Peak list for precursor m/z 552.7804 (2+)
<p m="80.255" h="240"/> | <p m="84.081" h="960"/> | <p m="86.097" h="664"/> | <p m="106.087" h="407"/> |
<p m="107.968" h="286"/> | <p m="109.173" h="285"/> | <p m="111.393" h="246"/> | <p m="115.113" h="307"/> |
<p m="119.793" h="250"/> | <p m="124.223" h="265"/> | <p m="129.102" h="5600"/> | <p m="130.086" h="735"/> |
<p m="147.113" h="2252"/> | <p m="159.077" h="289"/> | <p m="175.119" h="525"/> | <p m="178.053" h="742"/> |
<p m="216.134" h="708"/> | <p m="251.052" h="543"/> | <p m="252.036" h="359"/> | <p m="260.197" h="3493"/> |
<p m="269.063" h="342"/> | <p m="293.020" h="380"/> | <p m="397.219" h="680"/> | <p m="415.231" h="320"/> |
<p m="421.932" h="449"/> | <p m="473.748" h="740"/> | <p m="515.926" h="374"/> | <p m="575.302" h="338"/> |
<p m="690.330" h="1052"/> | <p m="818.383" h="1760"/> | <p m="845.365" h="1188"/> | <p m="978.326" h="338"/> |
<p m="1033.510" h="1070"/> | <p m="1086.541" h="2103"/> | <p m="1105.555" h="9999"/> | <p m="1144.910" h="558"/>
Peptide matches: {"ASKQDEADIK": "confident, 99%"}
PTMs: none | Chemical formula: C45H77N13O19 | Theoretical neutral mass: 1103.5459 Da | Precursor mass error: +0.3 ppm | Explained intensity: 52% | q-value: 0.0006 | Source protein: Periplasmic chaperone PpiD (SAMN05444388_101527, A0A1M6QR55) | Residues: 241-250 | Taxon: Flavobacterium johnsoniae | Neutral mass: 1103.546 Da | Order not fixed by the main ion series: E6-D8
Assignments: 84.081 is immonium K-NH3, 86.097 is immonium L/I, 129.102 is y1-H2O, 130.086 is y1-NH3, 147.113 is y1, 159.077 is b2, 260.197 is y2, 397.219 is b4-H2O, 415.231 is b4, 473.748 is y8++, 575.302 is y5, 690.330 is y6, 818.383 is y7, 845.365 is b8, 1033.510 is y9

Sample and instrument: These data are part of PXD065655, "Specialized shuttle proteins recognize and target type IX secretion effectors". The sample was taken from Flavobacterium johnsoniae. The sample: strain: CJ1827 (streptomycin-resistant derivative of ATCC 17061); material: cell lysate; medium: Casitone Yeast Extract (CYE); extract: anti-GFP co-immunoprecipitation after DSSO cross-linking. Proteins were cut into peptides with trypsin. Instrument of acquisition: Q Exactive Plus. The software merged each recognised isotope cluster into one peak at charge 1.